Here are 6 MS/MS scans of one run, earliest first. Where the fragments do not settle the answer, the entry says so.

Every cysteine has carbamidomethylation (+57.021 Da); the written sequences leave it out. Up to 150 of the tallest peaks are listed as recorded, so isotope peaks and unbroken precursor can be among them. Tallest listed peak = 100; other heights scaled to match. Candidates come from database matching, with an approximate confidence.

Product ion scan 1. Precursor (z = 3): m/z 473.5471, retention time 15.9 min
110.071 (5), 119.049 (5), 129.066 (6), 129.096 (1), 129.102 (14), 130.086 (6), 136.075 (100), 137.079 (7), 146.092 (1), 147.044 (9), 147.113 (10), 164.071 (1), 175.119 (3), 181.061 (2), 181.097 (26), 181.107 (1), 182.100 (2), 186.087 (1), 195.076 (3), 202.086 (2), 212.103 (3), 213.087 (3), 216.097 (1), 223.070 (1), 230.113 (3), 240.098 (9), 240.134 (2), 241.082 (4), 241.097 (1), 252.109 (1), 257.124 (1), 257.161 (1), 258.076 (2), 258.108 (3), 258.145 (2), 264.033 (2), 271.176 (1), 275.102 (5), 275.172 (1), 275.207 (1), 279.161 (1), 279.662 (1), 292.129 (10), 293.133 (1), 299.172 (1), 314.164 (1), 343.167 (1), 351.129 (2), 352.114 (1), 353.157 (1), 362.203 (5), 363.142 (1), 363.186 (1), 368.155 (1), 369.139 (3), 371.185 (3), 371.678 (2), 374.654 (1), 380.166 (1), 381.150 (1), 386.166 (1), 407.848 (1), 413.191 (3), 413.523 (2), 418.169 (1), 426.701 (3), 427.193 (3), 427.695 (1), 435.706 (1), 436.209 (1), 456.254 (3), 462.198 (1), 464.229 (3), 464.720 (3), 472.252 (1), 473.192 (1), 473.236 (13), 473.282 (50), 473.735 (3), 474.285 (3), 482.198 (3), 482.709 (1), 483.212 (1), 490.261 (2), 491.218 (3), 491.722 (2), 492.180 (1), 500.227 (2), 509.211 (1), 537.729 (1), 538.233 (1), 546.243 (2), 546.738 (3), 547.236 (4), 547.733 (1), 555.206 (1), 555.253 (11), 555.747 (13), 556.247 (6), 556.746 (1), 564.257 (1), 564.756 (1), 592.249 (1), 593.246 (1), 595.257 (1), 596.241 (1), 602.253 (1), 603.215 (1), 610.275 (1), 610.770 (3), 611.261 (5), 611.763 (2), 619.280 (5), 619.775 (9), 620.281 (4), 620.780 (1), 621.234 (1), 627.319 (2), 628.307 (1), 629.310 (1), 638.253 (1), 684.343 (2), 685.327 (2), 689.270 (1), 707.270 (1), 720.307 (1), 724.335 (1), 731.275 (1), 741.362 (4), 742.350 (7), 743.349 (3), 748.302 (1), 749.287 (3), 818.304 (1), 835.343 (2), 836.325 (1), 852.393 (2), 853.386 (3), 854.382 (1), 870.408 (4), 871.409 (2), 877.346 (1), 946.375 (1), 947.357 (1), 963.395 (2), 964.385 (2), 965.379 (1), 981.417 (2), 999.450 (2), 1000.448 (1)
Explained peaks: imm H at 110.071, y1-H2O at 129.102, y1-NH3 at 130.086, imm Y at 136.075, imm Y 13C at 137.079, y1 at 147.113, internal QS at 216.097, internal QE-CO at 230.113, internal QE-H2O at 240.098, internal GGH at 252.109, internal QQ at 257.124, y2-H2O at 257.161, internal QE at 258.108, y2-NH3 at 258.145, b2-NH3 at 275.102, y2 at 275.172, b2 at 292.129, b2 13C at 293.133, y5 2+ at 314.164, internal HQS at 353.157, y3 at 362.203, internal QQE-H2O at 368.155, y7 2+ at 371.185, internal GGHQ at 380.166, internal Q(deam)GGH at 381.150, internal QQE at 386.166, y8-H2O 2+ at 426.701, y8-NH3 2+ at 427.193, y8-NH3 2+ 13C at 427.695, y8 2+ at 435.706, y8 2+ 13C at 436.209, y4-H2O at 472.252, y4 at 490.261, y9-H2O 2+ at 491.218, y9-H2O 2+ 13C at 491.722, y9 2+ at 500.227, y10-H2O 2+ at 555.253, y10-NH3 2+ at 555.747, y10-NH3 2+ 13C at 556.247, y10-NH3 2+ 13C2 at 556.746, y10 2+ at 564.257, y10 2+ 13C at 564.756, y11-H2O 2+ at 619.280, y11-NH3 2+ at 619.775, y11-NH3 2+ 13C at 620.281, y11-NH3 2+ 13C2 at 620.780, y5 at 627.319, y6 at 684.343, y7-NH3 at 724.335, y7 at 741.362, y8-H2O at 852.393, y8-NH3 at 853.386, y8-NH3 13C at 854.382, y8 at 870.408, y8 13C at 871.409, y9 at 999.450, y9 13C at 1000.448
Assignment: YQQEQ(deam)GGHQSQK
Estimated probability: 80%
Also possible: YQQEQGGHQ(deam)SQK (confidence 10%)
The site of the modification is ambiguous.

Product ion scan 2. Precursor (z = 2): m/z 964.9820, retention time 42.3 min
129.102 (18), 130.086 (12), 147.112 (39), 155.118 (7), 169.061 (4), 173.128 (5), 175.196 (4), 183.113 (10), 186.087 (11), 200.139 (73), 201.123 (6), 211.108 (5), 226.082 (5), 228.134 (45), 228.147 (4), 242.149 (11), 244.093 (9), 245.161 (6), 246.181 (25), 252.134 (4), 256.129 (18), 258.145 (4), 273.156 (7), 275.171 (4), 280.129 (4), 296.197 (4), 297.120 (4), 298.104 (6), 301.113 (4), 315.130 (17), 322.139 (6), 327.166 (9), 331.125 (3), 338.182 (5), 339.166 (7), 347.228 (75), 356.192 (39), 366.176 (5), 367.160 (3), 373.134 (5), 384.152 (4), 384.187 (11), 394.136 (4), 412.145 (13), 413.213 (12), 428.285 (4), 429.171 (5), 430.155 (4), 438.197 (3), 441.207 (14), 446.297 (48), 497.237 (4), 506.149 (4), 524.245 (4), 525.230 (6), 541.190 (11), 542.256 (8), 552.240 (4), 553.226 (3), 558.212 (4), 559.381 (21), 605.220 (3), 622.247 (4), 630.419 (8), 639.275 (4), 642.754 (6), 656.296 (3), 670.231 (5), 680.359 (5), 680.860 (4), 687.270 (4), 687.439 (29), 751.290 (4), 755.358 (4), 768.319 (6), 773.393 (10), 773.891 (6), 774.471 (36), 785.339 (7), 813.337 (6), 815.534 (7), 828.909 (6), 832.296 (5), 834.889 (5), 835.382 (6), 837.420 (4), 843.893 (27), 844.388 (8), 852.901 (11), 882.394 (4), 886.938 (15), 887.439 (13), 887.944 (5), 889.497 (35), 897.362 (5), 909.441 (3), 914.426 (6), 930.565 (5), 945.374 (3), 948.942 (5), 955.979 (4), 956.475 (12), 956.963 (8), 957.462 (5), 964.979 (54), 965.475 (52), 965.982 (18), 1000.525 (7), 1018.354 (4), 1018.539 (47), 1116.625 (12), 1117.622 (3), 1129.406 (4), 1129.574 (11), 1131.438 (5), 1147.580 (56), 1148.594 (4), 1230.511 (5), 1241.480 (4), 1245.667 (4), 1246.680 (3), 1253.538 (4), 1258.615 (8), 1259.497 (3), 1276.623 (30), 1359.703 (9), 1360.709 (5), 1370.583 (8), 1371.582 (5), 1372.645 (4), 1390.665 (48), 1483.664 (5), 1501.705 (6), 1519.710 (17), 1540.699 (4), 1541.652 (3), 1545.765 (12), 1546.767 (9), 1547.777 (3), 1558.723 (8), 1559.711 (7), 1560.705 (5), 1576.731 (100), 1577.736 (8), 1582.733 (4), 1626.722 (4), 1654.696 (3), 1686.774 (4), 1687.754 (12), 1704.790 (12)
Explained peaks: y1-H2O at 129.102, y1-NH3 at 130.086, y1 at 147.112, a2 at 228.134, internal GAI at 242.149, y2 at 246.181, b2 at 256.129, internal QGE-H2O at 297.120, internal GEN at 301.113, internal QGE at 315.130, y3 at 347.228, a3 at 356.192, b3-H2O at 366.176, b3-NH3 at 367.160, internal ENE at 373.134, b3 at 384.187, a4 at 413.213, y4-H2O at 428.285, internal QGEN at 429.171, internal GENE at 430.155, b4 at 441.207, y4 at 446.297, b5-H2O at 552.240, b5-NH3 at 553.226, y5 at 559.381, y6 at 630.419, y13 2+ at 680.359, y13 2+ 13C at 680.860, y7 at 687.439, y15 2+ at 773.393, y15 2+ 13C at 773.891, a7 at 785.339, b7 at 813.337, y8 at 815.534, y16-NH3 2+ at 828.909, y16 2+ at 837.420, y9 at 930.565, precursor-H2O 2+ at 955.979, precursor-NH3 2+ at 956.475, precursor 2+ at 964.979, precursor 2+ 13C at 965.475, precursor 2+ 13C2 at 965.982, y11 at 1116.625, y11 13C at 1117.622, y12 at 1245.667, y12 13C at 1246.680, y13 at 1359.703, y13 13C at 1360.709, b13 at 1370.583, b13 13C at 1371.582, b14 at 1483.664, y15 at 1545.765, y15 13C at 1546.767, y15 13C2 at 1547.777, b15 at 1582.733
Assignment: (fo)-NLQGENEGEDKGAIVTVK
Estimated probability: 85%
Bonds covered: 15 of 17

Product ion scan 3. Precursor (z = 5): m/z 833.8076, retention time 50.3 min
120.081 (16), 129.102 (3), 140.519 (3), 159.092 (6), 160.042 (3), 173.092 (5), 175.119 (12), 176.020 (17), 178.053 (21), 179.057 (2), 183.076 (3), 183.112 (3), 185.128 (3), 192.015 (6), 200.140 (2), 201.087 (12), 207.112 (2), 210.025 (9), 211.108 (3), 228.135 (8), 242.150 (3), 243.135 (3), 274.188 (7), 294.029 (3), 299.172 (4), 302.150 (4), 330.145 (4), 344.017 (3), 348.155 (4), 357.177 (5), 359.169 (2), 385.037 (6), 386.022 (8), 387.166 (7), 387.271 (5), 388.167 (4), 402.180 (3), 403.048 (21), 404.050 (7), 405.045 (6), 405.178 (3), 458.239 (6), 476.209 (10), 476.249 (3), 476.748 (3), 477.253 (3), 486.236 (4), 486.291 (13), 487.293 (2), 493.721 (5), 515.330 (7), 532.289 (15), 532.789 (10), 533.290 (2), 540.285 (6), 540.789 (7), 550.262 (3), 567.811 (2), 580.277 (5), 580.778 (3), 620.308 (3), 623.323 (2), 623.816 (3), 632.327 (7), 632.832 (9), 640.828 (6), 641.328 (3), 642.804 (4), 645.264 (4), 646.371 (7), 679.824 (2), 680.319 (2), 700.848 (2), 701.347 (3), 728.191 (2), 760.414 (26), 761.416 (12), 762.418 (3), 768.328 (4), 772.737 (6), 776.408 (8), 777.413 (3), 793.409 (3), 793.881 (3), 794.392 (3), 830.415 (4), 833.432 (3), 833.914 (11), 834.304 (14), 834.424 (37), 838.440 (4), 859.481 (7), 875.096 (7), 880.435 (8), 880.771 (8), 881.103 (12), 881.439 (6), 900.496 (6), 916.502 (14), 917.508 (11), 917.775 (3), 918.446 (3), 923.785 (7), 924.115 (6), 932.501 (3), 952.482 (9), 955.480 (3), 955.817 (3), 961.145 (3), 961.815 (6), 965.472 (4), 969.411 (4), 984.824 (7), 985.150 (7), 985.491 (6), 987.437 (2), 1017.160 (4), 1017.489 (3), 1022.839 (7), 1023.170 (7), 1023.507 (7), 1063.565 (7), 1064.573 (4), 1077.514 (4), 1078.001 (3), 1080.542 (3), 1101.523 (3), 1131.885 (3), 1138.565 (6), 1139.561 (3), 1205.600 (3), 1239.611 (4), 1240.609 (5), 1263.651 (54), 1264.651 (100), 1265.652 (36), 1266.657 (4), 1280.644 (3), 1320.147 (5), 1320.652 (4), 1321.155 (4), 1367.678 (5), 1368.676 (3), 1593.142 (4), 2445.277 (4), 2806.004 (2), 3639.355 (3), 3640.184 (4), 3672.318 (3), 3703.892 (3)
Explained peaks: y1-H2O at 129.102, imm W at 159.092, a2 at 200.140, b2-NH3 at 211.108, b2 at 228.135, b3 at 357.177, y4 at 486.291, y4 13C at 487.293, y10 2+ at 620.308, b5 at 645.264, y7 at 838.440, y23 3+ at 880.435, y23 3+ 13C at 880.771, y23 3+ 13C2 at 881.103, y23 3+ 13C3 at 881.439, y8 at 952.482, y25 3+ at 961.145, b8-NH3 at 969.411, y26 3+ at 984.824, y26 3+ 13C at 985.150, y26 3+ 13C2 at 985.491, y27 3+ at 1022.839, y27 3+ 13C at 1023.170, y27 3+ 13C2 at 1023.507, y9 at 1138.565, y9 13C at 1139.561, y21-NH3 2+ at 1205.600, y10 at 1239.611, y10 13C at 1240.609, y23 2+ at 1320.147, y23 2+ 13C at 1320.652, y23 2+ 13C2 at 1321.155, y11 at 1367.678, y11 13C at 1368.676
Assignment: LNECQLNNLNALEPDHRVES(-h2o)EGGLIQTWNSQHPELK
Estimated probability: 15%
Also possible: LNECQLNNLNALEPDHRVESE(-h2o)GGLIQTWNSQHPELK (confidence 5%); LNECQLNNLNALEPD(-h2o)HRVESEGGLIQTWNSQHPELK (confidence 5%); LNECQLNNLNALEPDHRVE(-h2o)SEGGLIQTWNSQHPELK (confidence 5%)
The site of the modification is ambiguous.

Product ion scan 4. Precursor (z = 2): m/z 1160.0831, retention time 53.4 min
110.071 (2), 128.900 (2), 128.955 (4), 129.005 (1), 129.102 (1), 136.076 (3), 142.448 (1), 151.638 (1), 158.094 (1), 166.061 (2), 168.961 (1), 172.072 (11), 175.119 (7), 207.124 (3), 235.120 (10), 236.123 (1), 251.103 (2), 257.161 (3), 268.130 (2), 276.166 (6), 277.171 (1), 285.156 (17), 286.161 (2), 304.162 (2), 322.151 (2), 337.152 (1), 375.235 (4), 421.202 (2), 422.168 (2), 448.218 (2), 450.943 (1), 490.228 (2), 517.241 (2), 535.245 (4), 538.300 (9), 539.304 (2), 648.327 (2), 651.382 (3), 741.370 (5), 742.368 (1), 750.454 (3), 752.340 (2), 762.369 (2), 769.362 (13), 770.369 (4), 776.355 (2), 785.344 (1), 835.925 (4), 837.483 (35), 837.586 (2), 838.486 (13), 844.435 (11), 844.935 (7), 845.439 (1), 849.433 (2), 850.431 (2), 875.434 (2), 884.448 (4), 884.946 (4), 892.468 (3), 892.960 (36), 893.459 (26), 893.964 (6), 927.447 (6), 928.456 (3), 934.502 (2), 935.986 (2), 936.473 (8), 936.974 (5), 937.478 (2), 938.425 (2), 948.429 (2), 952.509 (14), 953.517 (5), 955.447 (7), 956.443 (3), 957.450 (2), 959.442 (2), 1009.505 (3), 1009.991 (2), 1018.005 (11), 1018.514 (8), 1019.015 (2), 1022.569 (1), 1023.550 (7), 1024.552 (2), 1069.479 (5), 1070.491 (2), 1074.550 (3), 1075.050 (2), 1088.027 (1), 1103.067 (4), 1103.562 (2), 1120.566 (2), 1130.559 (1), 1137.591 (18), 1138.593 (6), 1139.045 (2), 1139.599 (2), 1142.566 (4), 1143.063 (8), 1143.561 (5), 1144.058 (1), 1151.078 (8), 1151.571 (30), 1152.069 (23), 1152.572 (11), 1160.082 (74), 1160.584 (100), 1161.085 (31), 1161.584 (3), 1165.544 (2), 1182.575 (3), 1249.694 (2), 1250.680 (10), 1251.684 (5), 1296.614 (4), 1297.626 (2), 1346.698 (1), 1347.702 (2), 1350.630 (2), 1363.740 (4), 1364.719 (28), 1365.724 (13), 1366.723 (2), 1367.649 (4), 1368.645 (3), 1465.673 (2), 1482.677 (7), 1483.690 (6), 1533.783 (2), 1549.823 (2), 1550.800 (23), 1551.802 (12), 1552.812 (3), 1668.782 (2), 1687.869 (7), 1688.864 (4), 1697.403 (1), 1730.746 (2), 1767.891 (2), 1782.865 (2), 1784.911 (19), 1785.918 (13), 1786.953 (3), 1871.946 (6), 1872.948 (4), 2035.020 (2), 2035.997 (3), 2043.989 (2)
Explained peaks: imm H at 110.071, imm Y at 136.076, y1-NH3 at 158.094, b2 at 172.072, y1 at 175.119, internal PH-CO at 207.124, internal PH at 235.120, internal PH 13C at 236.123, internal YS at 251.103, a3 at 257.161, b3-NH3 at 268.130, y2 at 276.166, y2 13C at 277.171, b3 at 285.156, b3 13C at 286.161, internal SPH at 322.151, y3 at 375.235, internal PHW at 421.202, b4 at 448.218, b5-H2O at 517.241, b5 at 535.245, y4 at 538.300, y4 13C at 539.304, internal PHWNL at 648.327, y5 at 651.382, a7 at 741.370, a7 13C at 742.368, y6 at 750.454, b7-NH3 at 752.340, internal PHWNLN at 762.369, b7 at 769.362, b7 13C at 770.369, b14-H2O 2+ at 776.355, y14-NH3 2+ at 835.925, y7 at 837.483, y7 13C at 838.486, y14 2+ at 844.435, y14 2+ 13C at 844.935, y14 2+ 13C2 at 845.439, y15-NH3 2+ at 884.448, y15-NH3 2+ 13C at 884.946, y15 2+ at 892.960, y15 2+ 13C at 893.459, y15 2+ 13C2 at 893.964, a8 at 927.447, a8 13C at 928.456, y8-H2O at 934.502, y16 2+ at 936.473, y16 2+ 13C at 936.974, y16 2+ 13C2 at 937.478, b8-NH3 at 938.425, y8 at 952.509, y8 13C at 953.517, b8 at 955.447, b8 13C at 956.443, b8 13C2 at 957.450, y17-NH3 2+ at 1009.505, y17 2+ at 1018.005, y17 2+ 13C at 1018.514, y17 2+ 13C2 at 1019.015, y9 at 1023.550, y9 13C at 1024.552, b9 at 1069.479, b9 13C at 1070.491, y18 2+ at 1074.550, y18 2+ 13C at 1075.050, y19 2+ at 1103.067, y19 2+ 13C at 1103.562, y10-NH3 at 1120.566, y10 at 1137.591, y10 13C at 1138.593, y10 13C2 at 1139.599, precursor-H2O 2+ at 1151.078, precursor-NH3 2+ at 1151.571, precursor-NH3 2+ 13C at 1152.069, precursor-NH3 2+ 13C2 at 1152.572, precursor 2+ at 1160.082, precursor 2+ 13C at 1160.584, precursor 2+ 13C2 at 1161.085, precursor 2+ 13C3 at 1161.584, b10-NH3 at 1165.544, b10 at 1182.575, y11 at 1250.680, y11 13C at 1251.684, b11 at 1296.614, b11 13C at 1297.626, y12-H2O at 1346.698, y12-NH3 at 1347.702, b12-NH3 at 1350.630, y12 at 1364.719, y12 13C at 1365.724, y12 13C2 at 1366.723, b12 at 1367.649, b12 13C at 1368.645, b13 at 1482.677, b13 13C at 1483.690, y13-NH3 at 1533.783, y13 at 1550.800, y13 13C at 1551.802, y13 13C2 at 1552.812, b15 at 1668.782, y14 at 1687.869, y14 13C at 1688.864, y15-NH3 at 1767.891, y15 at 1784.911, y15 13C at 1785.918, y16 at 1871.946, y16 13C at 1872.948, y17 at 2035.020, b18 at 2043.989
Assignment: NGIYSPHWNLNAN(deam)SVIYVTR
Estimated probability: 99%
Bonds covered: 19 of 19

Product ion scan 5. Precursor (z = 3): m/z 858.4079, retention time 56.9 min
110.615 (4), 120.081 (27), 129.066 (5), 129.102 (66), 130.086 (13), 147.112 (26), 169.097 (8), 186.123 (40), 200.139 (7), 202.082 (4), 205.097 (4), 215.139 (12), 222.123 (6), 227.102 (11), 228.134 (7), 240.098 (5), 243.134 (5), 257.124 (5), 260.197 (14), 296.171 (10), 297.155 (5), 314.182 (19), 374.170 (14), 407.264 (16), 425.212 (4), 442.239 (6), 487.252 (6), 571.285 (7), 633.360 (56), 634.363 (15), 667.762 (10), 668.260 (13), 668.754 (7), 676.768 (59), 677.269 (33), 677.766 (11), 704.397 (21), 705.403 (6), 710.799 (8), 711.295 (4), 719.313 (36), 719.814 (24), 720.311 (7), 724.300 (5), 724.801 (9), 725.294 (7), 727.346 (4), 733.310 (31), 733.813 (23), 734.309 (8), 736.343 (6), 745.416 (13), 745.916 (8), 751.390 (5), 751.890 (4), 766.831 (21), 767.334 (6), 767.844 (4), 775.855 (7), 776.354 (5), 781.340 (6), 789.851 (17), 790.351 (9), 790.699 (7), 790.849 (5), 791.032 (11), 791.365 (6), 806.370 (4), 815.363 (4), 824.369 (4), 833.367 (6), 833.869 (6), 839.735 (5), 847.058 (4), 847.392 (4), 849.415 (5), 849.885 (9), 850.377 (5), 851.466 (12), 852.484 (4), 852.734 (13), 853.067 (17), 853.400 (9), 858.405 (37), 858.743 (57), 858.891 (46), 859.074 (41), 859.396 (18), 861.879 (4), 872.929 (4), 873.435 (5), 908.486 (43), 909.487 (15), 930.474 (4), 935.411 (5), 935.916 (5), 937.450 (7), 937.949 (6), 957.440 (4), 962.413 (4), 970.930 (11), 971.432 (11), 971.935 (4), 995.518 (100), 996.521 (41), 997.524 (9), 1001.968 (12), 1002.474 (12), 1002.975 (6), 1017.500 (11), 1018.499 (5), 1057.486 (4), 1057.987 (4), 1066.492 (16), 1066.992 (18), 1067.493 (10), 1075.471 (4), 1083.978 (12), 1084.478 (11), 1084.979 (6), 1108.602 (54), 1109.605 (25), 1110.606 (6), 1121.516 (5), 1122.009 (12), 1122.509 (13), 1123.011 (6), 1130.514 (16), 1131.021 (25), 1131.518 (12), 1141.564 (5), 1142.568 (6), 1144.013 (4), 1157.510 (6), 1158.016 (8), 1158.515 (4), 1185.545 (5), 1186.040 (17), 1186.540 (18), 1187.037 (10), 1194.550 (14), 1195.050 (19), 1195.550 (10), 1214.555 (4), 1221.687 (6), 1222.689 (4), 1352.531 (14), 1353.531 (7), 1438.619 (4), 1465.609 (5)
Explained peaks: imm F at 120.081, y1-H2O at 129.102, y1-NH3 at 130.086, y1 at 147.112, b2-NH3 at 169.097, b2 at 186.123, internal NI-CO at 200.139, internal SN at 202.082, internal GF at 205.097, internal PE at 227.102, internal NI at 228.134, internal QQ at 257.124, y2 at 260.197, b3-H2O at 296.171, b3-NH3 at 297.155, b3 at 314.182, internal PEF at 374.170, y3 at 407.264, b4-NH3 at 425.212, b4 at 442.239, internal PEFL at 487.252, b5 at 571.285, y5 at 633.360, y5 13C at 634.363, b12-H2O 2+ at 667.762, b12-NH3 2+ at 668.260, b12 2+ at 676.768, b12 2+ 13C at 677.269, b12 2+ 13C2 at 677.766, y6 at 704.397, y6 13C at 705.403, b13-H2O 2+ at 724.300, b13-NH3 2+ at 724.801, b13 2+ at 733.310, b13 2+ 13C at 733.813, b13 2+ 13C2 at 734.309, b14-NH3 2+ at 781.340, b14 2+ at 789.851, b14 2+ 13C at 790.351, b14 2+ 13C2 at 790.849, b15-H2O 2+ at 824.369, b15 2+ at 833.367, b15 2+ 13C at 833.869, y7 at 851.466, precursor-NH3 3+ at 852.734, precursor-NH3 3+ 13C at 853.067, precursor-NH3 3+ 13C2 at 853.400, precursor 3+ at 858.405, precursor 3+ 13C at 858.743, precursor 3+ 13C2 at 859.074, b16 2+ at 861.879, y16 2+ at 872.929, y16 2+ 13C at 873.435, y8 at 908.486, y8 13C at 909.487, b17 2+ at 935.411, b17 2+ 13C at 935.916, y17 2+ at 937.450, y17 2+ 13C at 937.949, b18-NH3 2+ at 962.413, b18 2+ at 970.930, b18 2+ 13C at 971.432, b18 2+ 13C2 at 971.935, y9 at 995.518, y9 13C at 996.521, y9 13C2 at 997.524, y18 2+ at 1001.968, y18 2+ 13C at 1002.474, y18 2+ 13C2 at 1002.975, y19-H2O 2+ at 1057.486, y19-H2O 2+ 13C at 1057.987, y19 2+ at 1066.492, y19 2+ 13C at 1066.992, y19 2+ 13C2 at 1067.493, b20-NH3 2+ at 1075.471, b20 2+ at 1083.978, b20 2+ 13C at 1084.478, b20 2+ 13C2 at 1084.979, y10 at 1108.602, y10 13C at 1109.605, y10 13C2 at 1110.606, y20-H2O 2+ at 1121.516, y20-NH3 2+ at 1122.009, y20-NH3 2+ 13C at 1122.509, y20-NH3 2+ 13C2 at 1123.011, y20 2+ at 1130.514, y20 2+ 13C at 1131.021, y20 2+ 13C2 at 1131.518, b21 2+ at 1157.510, b21 2+ 13C at 1158.016, b21 2+ 13C2 at 1158.515, y21-H2O 2+ at 1185.545, y21-NH3 2+ at 1186.040, y21-NH3 2+ 13C at 1186.540, y21-NH3 2+ 13C2 at 1187.037, y21 2+ at 1194.550, y21 2+ 13C at 1195.050, y21 2+ 13C2 at 1195.550, y11 at 1221.687, y11 13C at 1222.689, b12 at 1352.531, b12 13C at 1353.531, b13 at 1465.609
Assignment: GKQQEEENEGSNILSGFAPEFLK with a sodium ion in place of a proton (+21.982 Da); the site is not settled
Estimated probability: 90%

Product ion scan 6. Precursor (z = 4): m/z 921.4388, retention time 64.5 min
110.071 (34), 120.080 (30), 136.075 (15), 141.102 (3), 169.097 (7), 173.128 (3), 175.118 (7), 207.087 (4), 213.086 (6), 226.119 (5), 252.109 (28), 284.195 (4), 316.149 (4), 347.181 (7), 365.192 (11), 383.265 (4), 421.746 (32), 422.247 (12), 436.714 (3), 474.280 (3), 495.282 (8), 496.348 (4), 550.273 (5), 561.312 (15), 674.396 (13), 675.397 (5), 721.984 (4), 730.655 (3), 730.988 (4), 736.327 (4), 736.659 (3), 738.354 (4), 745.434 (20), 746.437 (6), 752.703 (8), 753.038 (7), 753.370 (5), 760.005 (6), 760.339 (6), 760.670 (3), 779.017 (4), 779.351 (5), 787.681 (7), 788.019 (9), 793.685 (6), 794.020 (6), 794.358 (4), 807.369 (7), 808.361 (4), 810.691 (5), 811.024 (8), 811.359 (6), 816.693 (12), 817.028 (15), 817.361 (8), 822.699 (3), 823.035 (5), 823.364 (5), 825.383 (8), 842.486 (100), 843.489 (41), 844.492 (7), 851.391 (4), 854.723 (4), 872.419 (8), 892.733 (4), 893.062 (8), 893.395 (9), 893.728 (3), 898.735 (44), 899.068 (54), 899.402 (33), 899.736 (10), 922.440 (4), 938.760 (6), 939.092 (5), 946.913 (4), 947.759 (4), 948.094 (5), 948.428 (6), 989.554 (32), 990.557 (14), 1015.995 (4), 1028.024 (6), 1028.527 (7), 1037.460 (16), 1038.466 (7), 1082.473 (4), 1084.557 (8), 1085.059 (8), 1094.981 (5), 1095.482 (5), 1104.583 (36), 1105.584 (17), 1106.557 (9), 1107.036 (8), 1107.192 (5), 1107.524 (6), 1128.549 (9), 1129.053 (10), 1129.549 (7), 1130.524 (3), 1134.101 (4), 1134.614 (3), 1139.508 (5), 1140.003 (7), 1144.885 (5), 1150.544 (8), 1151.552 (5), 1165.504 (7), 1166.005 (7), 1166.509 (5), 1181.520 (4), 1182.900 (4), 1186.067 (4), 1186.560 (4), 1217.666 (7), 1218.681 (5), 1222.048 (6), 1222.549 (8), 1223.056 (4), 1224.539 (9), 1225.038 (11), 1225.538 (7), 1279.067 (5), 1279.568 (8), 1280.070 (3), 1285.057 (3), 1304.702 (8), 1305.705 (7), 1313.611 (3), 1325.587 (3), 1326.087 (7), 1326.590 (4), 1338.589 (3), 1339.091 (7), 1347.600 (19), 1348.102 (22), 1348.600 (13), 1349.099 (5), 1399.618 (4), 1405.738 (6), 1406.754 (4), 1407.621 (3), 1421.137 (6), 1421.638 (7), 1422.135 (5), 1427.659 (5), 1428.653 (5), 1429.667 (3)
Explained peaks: no ion series assigned
Assignment: no peptide assigned

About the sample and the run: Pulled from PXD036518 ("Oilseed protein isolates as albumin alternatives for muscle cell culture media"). The study tests bulk oilseed protein isolates from rapeseed, cottonseed and soybean as cheap replacements for recombinant albumin in serum-free media for bovine muscle stem cells. The isolates were characterized by shotgun proteomics to relate their protein composition to their function in culture. Experimental condition: organism: Glycine max; material: soybean protein isolate; extract: alkaline extraction, acid precipitation, soluble at pH 7.2, ultrafiltration 3 kDa. Enzyme: trypsin. Peptides were fragmented with HCD and the spectra were recorded on Orbitrap Exploris 480.